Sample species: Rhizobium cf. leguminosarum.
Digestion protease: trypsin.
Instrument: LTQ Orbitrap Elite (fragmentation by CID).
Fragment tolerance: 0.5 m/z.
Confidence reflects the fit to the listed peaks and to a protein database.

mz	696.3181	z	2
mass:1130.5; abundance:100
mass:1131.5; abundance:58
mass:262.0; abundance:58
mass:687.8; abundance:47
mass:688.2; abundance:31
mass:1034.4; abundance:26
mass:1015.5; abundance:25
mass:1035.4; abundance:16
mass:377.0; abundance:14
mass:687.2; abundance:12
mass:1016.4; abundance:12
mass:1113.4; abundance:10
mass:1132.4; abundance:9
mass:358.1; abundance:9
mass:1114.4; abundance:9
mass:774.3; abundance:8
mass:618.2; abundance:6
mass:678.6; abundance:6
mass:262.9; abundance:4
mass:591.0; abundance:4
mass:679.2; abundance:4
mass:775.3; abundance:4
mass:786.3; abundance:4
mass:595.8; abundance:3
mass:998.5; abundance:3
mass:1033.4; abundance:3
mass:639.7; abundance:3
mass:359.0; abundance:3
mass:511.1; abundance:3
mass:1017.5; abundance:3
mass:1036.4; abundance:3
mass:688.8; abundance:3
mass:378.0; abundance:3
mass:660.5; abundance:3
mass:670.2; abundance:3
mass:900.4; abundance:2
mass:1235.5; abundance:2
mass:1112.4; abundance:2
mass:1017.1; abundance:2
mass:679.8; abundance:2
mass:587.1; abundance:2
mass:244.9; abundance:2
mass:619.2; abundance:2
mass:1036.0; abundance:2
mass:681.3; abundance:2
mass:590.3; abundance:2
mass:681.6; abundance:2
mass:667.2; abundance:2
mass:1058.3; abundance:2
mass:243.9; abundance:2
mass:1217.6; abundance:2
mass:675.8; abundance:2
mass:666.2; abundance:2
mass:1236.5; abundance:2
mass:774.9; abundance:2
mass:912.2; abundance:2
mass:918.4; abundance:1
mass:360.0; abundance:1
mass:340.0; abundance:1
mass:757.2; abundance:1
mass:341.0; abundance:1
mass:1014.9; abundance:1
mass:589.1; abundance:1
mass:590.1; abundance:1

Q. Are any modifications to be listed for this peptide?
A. The answer is no.

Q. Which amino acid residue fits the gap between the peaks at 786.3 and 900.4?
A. The separation is 114.1, consistent with asparagine (N) at residue mass 114.0.

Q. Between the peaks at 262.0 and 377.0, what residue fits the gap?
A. The separation is 115.0, consistent with aspartate (D) at residue mass 115.0.

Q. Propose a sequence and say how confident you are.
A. NSRPYPANDDSR [99%]

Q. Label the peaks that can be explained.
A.
- b10, 1130.5
- b10 isotope, 1131.5
- y2, 262.0
- p-NH3++, 688.2
- y9, 1034.4
- b9, 1015.5
- y9 isotope, 1035.4
- y3, 377.0
- p-H2O++, 687.2
- b9 isotope, 1016.4
- b10-NH3, 1113.4
- b3, 358.1
- b10-NH3 isotope, 1114.4
- y7, 774.3
- b5, 618.2
- b7, 786.3
- y10++, 595.8
- b9-NH3, 998.5
- b3 isotope, 359.0
- y3 isotope, 378.0
- b8, 900.4
- b10-H2O, 1112.4
- b5 isotope, 619.2

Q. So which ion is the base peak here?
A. The identity of the m/z 1130.5 peak is b10: the first 10 residues (NSRPYPANDD), charge 1+.